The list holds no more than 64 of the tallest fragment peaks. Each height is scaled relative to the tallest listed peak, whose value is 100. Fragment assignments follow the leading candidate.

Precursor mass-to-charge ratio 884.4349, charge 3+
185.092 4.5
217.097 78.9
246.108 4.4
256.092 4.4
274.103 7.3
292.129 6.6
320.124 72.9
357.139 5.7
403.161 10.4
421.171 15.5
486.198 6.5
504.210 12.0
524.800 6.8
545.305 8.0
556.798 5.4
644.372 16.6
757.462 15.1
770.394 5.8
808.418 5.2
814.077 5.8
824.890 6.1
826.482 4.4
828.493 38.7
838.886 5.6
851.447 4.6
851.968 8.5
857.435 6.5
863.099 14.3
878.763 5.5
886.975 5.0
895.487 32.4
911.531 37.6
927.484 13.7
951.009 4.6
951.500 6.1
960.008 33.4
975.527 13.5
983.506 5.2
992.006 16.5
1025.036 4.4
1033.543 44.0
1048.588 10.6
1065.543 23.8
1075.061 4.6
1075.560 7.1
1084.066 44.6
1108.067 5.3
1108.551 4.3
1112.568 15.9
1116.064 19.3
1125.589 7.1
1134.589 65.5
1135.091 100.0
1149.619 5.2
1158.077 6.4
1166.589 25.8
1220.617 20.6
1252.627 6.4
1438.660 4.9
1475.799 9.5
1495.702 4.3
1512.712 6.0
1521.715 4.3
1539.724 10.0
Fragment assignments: 545.305 (y4), 644.372 (y5 +V), 757.462 (y6 +L), 828.493 (y7 +A), 975.527 (y8 +M(+15.99)), 556.798 (y9++ +H), 770.394 (y13++), 927.484 (y16++ +SAR), 992.006 (y17++ +E), 1065.543 (y18++ +F), 1116.064 (y19++ +T), 1166.589 (y20++ +T), 320.124 (b2 +(+57.02)-FD), 421.171 (b3 +T), 1438.660 (b12), 838.886 (b14++ +TH), 911.531 (y8-CH4SO), 1048.588 (y9-CH4SO), 524.800 (y9-CH4SO++), 1475.799 (y13-CH4SO), 895.487 (y16-CH4SO++), 960.008 (y17-CH4SO++), 1033.543 (y18-CH4SO++), 1084.066 (y19-CH4SO++), 1134.589 (y20-CH4SO++), 1158.077 (y20-NH3++), 403.161 (b3-H2O), 504.210 (b4-H2O), 292.129 (a2), 863.099 (p-CH4SO+++), 878.763 (p-NH3+++), 1135.091 (y20-CH4SO++ M+1)
Hits:
* (+57.02)-FDTTFESARPTQTHM(+15.99)ALVQLER, probability 60%
* FD(+57.02)TTFESARPTQTHM(+15.99)ALVQLER, probability 15%
* anything else, probability 25%
Neutral mass: 2650.283 Da

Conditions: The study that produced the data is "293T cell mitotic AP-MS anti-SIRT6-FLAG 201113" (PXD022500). The sample material stems from Homo sapiens. The sample: strain: HEK293T; material: cells; treatment: paclitaxel (mitotic arrest); time: mitosis; medium: DMEM with 10% fetal bovine serum; extract: anti-FLAG immunoprecipitation, in-gel digest. The peptides come from proteins digested with trypsin. The measurements used Q Exactive HF as the mass spectrometer and HCD for fragmentation.